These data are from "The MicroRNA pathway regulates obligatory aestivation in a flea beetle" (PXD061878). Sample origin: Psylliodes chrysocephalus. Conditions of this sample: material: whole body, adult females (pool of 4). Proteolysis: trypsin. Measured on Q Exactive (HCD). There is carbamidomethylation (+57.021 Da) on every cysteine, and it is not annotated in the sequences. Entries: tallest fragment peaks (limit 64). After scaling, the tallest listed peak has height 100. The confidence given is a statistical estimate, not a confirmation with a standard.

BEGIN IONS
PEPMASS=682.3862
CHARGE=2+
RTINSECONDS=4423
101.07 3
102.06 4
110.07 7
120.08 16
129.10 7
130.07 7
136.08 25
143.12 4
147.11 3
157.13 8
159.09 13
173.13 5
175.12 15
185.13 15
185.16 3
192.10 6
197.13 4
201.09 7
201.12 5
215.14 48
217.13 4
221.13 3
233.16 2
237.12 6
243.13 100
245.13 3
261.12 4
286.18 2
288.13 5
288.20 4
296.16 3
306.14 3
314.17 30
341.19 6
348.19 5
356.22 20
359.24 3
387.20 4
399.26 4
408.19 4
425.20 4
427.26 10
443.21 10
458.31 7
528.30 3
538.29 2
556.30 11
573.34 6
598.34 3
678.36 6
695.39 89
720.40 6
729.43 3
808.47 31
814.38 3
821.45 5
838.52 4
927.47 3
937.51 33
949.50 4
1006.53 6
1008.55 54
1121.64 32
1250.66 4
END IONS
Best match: LEIAEIPYFIR, probability 99%
PTMs: none | Elemental formula: C66H102N14O17 | Explained intensity: 78% | Backbone bonds with an ion: 8 of 10 | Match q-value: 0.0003 | Source protein: Obscurin (PSYICH_LOCUS8494, A0A9P0GFX6) | Precursor neutral mass: 1362.758 Da | Order not shown by the fragments: L1-E2, Y8-F9
Fragment ions: 102.06 (imm E) | 120.08 (imm F) | 136.08 (imm Y) | 157.13 (int(IA-CO)) | 175.12 (y1) | 185.13 (int(IA)) | 201.09 (int(AE)) | 215.14 (a2) | 243.13 (b2) | 261.12 (int(PY)) | 288.20 (y2) | 296.16 (int(EIA-H2O)) | 314.17 (int(EIA)) | 348.19 (y5^2) | 356.22 (b3) | 399.26 (a4) | 408.19 (int(PYF)) | 427.26 (b4) | 443.21 (int(EIAE)) | 528.30 (a5) | 538.29 (b5-H2O) | 556.30 (b5) | 598.34 (y4) | 678.36 (y5-NH3) | 695.39 (y5) | 808.47 (y6) | 937.51 (y7) | 1008.55 (y8) | 1121.64 (y9)